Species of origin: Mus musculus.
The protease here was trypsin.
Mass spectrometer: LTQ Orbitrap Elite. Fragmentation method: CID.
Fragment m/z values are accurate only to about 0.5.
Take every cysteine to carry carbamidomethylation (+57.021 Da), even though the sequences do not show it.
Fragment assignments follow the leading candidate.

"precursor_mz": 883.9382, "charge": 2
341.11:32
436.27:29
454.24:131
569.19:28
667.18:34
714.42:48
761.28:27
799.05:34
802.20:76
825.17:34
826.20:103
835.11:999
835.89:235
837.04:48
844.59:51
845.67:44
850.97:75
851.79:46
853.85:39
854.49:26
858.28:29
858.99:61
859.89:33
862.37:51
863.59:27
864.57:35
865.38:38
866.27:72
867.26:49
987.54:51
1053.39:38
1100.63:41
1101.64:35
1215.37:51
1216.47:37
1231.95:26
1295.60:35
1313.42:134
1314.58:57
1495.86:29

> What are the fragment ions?
y6: 714.42
y9: 987.54
y10: 1100.63
b5: 667.18
b9: 1053.39
b11: 1313.42
y4-H2O: 436.27
b3-H3PO4: 341.11
b5-H3PO4: 569.19
b11-H2O: 1295.60
y4 or b4-H3PO4: 454.24
prec-H3PO4(2+): 835.11
y10 13C: 1101.64
b11 13C: 1314.58

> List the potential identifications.
RDS[Phospho]LDLASDFLPPIK - 99%

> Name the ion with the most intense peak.
mz=835.11; ion=prec-H3PO4(2+); description=the whole peptide after loss of phosphoric acid

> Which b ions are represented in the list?
b5, b9 and b11.

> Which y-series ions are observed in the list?
y6, y9 and y10.